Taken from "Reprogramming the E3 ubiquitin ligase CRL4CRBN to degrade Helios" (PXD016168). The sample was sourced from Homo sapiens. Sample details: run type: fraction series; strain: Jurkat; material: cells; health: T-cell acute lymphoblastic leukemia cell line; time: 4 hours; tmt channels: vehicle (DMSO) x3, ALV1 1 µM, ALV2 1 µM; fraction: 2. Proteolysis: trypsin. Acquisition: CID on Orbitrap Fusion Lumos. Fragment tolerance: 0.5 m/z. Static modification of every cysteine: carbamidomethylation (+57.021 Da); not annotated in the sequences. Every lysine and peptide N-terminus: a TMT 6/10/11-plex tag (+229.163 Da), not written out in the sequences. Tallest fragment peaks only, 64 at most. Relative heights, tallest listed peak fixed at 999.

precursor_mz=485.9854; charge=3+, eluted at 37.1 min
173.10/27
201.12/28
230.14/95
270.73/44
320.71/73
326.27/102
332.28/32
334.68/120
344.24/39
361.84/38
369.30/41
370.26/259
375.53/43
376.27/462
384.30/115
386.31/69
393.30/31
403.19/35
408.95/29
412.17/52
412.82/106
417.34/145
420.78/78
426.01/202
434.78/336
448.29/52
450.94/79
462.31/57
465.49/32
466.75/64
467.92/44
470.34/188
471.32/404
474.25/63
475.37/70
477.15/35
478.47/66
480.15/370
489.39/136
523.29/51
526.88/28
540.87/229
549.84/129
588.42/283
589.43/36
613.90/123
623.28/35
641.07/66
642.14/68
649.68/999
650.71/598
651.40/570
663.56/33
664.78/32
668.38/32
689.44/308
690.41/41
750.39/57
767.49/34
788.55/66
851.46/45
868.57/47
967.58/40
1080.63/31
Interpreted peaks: 376.27 y_1; 489.39 y_2; 588.42 y_3; 689.44 y_4; 788.55 y_5; 386.31 b_1; 668.38 b_4; 334.68 b_4 2+; 767.49 b_5; 384.30 b_5 2+; 868.57 b_6; 434.78 b_6 2+; 967.58 b_7; 1080.63 b_8; 540.87 b_8 2+; 471.32 y_2-H2O; 523.29 b_3-NH3; 426.01 b_6-H2O 2+; 480.15 precursor-H2O 3+; 589.43 y_3 isotope; 690.41 y_4 isotope
Ranked matches: {"RPGQVTVLK": "99%"}
Intensity explained: 41%; Backbone bonds with an ion: 6 of 8; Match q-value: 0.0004; Species: Homo sapiens; Precursor neutral mass: 1454.934 Da; Order taken from the database: P2-Q4